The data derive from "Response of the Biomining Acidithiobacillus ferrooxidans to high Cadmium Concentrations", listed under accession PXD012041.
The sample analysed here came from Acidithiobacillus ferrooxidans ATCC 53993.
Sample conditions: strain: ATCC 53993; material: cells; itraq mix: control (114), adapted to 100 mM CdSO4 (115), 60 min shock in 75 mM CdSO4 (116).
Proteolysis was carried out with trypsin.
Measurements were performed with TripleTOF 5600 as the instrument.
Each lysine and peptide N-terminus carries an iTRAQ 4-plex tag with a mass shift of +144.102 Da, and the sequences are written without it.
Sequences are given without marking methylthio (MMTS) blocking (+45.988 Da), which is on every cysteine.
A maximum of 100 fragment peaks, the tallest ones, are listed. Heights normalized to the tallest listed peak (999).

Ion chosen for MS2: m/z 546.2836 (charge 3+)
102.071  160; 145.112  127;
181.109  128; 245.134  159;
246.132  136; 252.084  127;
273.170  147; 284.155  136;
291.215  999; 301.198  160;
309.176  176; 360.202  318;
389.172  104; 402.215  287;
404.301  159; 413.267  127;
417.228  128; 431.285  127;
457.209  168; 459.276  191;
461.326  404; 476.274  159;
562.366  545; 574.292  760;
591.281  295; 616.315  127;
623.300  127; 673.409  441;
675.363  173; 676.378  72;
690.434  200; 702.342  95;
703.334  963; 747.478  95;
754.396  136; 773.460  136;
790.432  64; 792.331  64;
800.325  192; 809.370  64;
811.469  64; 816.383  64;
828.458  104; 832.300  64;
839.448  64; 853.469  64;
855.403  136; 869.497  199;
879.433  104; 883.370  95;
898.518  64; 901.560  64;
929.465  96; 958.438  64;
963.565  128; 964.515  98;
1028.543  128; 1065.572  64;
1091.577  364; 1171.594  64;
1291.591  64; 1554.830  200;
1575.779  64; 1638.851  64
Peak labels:
b1	273.170
y1	291.215
b2	360.202
y2	404.301
b3	459.276
y3	461.326
y4	562.366
b4	574.292
y5-NH3	673.409
y5	690.434
b5	703.334
Proposed sequence: QSVDEPM(ox)QTGIK
Confidence: near certain, 98%
Close rivals: none in contention
PTMs: oxidation on M7 | Molecular formula: C63[13C]6H117N17[15N]2O24S | Calculated monoisotopic mass: 1635.8382 Da | Precursor error: -5.6 ppm | Share of listed intensity explained: 44% | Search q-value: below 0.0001 | From protein: ATP synthase subunit alpha (atpA, B5ER44) | Position in protein: 141-152 | Taxon: Acidithiobacillus ferrooxidans | Observed mass: 1635.829 Da | Stretches of unproven order: P6-M7